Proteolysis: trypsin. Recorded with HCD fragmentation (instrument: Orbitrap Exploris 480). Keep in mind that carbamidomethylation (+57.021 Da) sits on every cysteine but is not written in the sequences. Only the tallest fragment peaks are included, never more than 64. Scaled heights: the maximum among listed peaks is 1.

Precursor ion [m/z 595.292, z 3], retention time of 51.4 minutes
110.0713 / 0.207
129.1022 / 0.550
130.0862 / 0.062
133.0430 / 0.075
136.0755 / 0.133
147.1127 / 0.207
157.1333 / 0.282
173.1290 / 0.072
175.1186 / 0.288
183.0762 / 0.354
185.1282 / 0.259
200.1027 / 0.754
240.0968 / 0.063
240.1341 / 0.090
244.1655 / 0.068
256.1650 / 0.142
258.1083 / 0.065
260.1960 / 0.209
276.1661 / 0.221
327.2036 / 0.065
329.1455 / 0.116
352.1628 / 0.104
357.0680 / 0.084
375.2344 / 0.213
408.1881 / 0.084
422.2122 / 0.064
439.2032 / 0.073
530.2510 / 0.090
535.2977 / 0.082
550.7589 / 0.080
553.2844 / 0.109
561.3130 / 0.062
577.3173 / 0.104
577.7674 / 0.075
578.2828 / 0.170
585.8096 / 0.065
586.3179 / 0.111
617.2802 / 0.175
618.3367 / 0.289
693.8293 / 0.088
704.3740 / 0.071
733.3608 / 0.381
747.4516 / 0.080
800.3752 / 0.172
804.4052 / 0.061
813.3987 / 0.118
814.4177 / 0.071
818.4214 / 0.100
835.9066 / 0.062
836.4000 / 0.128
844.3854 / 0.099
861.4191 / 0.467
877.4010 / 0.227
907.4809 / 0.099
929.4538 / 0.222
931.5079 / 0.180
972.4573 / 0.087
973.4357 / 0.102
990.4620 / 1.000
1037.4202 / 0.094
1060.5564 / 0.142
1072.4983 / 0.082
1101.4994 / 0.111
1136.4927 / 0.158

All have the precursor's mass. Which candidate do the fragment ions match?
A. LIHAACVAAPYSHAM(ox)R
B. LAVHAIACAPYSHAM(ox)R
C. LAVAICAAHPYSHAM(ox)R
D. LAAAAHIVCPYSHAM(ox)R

LAAAAHIVCPYSHAM(ox)R, labeled D. Match counts for b and y ions: 7 for A, 9 for B, 9 for C and 16 for D.

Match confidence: probable
Peaks accounted for:
imm H 110.07
imm C(cam) 133.04
imm Y 136.08
a2 157.13
y1 175.12
b2 185.13
b3 256.17
b4 327.20
y7++ 439.20
y4 530.25
b6 535.30
y5-CH4SO 553.28
y5 617.28
y11++ 693.83
b8 747.45
y14++ 800.38
y7-CH4SO 813.40
y15++ 835.91
y7 877.40
b9 907.48
y8-CH4SO 973.44
y8 1037.42
y9-CH4SO 1072.50
y9 1136.49
Another precursor seems to contribute: AQEQDGWVTR, charge 2, m/z 595.28; its peaks: b2 200.10, y2 276.17, b3 329.15, y3 375.23, y4 561.31, y5 618.34, y6 733.36, y7 861.42, y8 990.46